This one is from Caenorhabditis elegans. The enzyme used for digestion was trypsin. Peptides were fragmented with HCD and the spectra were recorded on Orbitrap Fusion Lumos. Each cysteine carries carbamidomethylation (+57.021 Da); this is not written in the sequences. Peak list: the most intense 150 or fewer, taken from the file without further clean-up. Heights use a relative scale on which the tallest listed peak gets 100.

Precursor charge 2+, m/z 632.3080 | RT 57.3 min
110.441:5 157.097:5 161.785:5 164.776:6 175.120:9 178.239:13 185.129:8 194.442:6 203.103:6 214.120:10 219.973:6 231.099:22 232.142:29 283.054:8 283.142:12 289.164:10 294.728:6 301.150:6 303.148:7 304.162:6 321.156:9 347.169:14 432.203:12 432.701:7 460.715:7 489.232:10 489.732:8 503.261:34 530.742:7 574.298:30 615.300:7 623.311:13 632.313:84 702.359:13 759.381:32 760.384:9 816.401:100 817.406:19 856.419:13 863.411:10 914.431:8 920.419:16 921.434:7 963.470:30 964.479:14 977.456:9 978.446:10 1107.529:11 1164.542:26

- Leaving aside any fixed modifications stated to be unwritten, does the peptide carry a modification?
  No modifications to list.

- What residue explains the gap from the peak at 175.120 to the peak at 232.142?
  Observed 57.022, residue mass 57.021, matched to glycine (G).

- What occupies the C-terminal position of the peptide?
  That is arginine (R).

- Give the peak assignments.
  175.12 -> y1 +R, 232.14 -> y2 +G, 347.17 -> y3 +D, 503.26 -> y5 +GV, 574.30 -> y6 +A, 702.36 -> y7 +Q, 759.38 -> y8 +G, 816.40 -> y9 +G, 963.47 -> y10 +F, 1107.53 -> y12 +GS, 1164.54 -> y13 +G, 157.10 -> b2 +VG, 214.12 -> b3 +G, 301.15 -> b4 +S, 283.14 -> b4-H2O, 623.31 -> prec-H2O++, 632.31 -> prec++, 760.38 -> y8 iso1, 817.41 -> y9 iso1, 964.48 -> y10 iso1

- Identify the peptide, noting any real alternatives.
  VGGSFGGQAGVDGR
Confidence in the match: 99%
Next best: nothing close

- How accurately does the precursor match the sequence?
  Error +0.9 ppm vs. calculated m/z 632.3075.

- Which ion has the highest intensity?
  The annotation at m/z 816.401 is y9, which stands for the last 9 residues (GGQAGVDGR), charge 1+.

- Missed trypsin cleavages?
  None present.

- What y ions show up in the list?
  y1, y2, y3, y5, y6, y7, y8, y9, y10, y12 and y13.